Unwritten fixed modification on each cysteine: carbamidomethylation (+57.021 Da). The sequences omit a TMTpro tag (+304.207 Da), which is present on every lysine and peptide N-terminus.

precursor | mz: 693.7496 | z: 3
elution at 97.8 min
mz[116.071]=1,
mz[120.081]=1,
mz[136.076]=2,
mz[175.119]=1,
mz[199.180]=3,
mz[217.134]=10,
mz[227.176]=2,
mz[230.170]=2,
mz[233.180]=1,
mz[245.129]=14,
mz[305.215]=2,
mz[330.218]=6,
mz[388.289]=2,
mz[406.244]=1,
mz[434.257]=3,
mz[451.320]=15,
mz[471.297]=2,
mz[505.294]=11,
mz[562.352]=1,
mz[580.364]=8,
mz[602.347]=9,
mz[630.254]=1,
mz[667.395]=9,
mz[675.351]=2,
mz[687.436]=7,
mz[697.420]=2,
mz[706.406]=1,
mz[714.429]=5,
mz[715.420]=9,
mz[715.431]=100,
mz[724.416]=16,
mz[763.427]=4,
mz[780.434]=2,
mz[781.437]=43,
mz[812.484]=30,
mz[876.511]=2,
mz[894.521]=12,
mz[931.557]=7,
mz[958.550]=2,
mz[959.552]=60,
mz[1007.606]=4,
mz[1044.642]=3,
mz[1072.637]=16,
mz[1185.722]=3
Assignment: EAPLPFILLGGSEK, 0.99
Chemical formula: C85[13C]14H161N17[15N]4O26; Calculated monoisotopic mass: 2078.2273 Da; Precursor error: -0.1 ppm; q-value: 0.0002; Protein match: Rap guanine nucleotide exchange factor 2 (Rapgef2, F1M386); Protein positions: 394-407; Taxon: Rattus norvegicus; Residues the ladder does not order: none
Peak annotations: 715.431 [b4], 959.552 [b6], 781.437 [y5], 812.484 [b5], 1072.637 [b7], 724.416 [y4], 451.320 [y1], 245.129 [PF internal], 894.521 [y6], 505.294 [b2], 217.134 [PF-CO internal], 602.347 [b3], 667.395 [y3], 580.364 [y2], 931.557 [a6], 687.436 [a4], 763.427 [y5-H2O], 1007.606 [y7], 434.257 [b1], 1044.642 [a7], 199.180 [IL-CO internal], 1185.722 [b8], 305.215 [tag ion], 227.176 [IL internal], 697.420 [b4-H2O], 876.511 [y6-H2O], 471.297 [LPFI internal], 120.081 [F immonium], 706.406 [y4-H2O], 562.352 [y2-H2O]

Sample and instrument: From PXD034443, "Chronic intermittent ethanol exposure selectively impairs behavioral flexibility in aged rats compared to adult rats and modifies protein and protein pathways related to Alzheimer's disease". Source species: Rattus norvegicus. Experimental condition: material: hippocampus; time: young adult (8 weeks old at start); tmt mix: ethanol gavage and water gavage rats; fraction: 14. Digestion enzyme: trypsin. The mass spectrometer was Q Exactive HF.